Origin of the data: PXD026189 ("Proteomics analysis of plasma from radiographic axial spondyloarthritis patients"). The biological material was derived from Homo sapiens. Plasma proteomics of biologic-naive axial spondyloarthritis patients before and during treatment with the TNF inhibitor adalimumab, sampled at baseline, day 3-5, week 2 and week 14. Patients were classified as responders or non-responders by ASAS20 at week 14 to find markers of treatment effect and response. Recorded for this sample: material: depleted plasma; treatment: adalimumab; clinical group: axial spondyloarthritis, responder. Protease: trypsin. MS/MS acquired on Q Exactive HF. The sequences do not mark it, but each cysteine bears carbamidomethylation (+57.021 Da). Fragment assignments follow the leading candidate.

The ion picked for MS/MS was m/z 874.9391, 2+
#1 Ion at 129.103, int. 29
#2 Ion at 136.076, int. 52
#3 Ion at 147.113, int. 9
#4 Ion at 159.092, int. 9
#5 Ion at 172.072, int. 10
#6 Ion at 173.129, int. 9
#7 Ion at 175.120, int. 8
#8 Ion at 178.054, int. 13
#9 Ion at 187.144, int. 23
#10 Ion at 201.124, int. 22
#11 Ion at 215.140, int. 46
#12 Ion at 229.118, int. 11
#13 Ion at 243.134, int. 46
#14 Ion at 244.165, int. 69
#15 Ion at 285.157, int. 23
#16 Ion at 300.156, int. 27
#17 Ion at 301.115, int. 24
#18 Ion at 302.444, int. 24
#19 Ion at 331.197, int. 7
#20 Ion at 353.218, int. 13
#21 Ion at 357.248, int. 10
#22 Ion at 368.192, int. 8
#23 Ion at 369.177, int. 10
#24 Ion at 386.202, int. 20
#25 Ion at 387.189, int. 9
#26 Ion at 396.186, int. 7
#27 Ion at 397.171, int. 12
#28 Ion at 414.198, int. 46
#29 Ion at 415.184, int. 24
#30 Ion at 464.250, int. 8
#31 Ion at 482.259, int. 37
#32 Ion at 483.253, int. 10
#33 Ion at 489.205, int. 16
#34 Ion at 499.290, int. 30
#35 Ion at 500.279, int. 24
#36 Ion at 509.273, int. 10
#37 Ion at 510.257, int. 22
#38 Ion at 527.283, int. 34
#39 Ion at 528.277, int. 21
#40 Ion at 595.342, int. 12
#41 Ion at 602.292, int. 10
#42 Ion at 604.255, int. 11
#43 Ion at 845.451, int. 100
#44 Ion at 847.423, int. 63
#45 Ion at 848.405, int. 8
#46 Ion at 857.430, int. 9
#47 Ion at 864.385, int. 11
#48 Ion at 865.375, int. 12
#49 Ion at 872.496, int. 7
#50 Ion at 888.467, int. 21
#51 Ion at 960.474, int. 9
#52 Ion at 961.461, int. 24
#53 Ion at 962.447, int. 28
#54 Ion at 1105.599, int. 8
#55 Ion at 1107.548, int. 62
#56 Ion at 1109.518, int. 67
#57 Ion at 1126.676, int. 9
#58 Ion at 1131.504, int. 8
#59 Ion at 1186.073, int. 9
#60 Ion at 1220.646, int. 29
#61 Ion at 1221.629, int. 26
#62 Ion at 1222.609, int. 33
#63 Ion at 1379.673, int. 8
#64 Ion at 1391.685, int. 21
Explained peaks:
* 147.113 = y1 +K
* 244.165 = y2 +P
* 357.248 = y3 +L
* 847.423 = y7
* 962.447 = y8 +D
* 1109.518 = y9 +F
* 1222.609 = y10 +I
* 243.134 = b2 +IE
* 300.156 = b3 +G
* 414.198 = b4 +N
* 527.283 = b5 +L
* 129.103 = y1-18
* 396.186 = b4-18
* 397.171 = b4-17
* 509.273 = b5-18
* 510.257 = b5-17
* 215.140 = a2
* 386.202 = a4
* 499.290 = a5
* 172.072 = internal GN
* 285.157 = internal GNL
* 301.115 = internal EGN
* 136.076 = immonium Y
Proposed peptide: IEGNLIFDPN(deam)N(deam)YLPK, 0.95
Formula: C81H121N17O26
Calculated mass: 1747.8669 Da
Precursor error: -1.8 ppm
Matched intensity: 50%
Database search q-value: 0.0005
Organism: Homo sapiens
Precursor neutral mass: 1747.864 Da
Order taken from the database: I1-E2, P9-Y12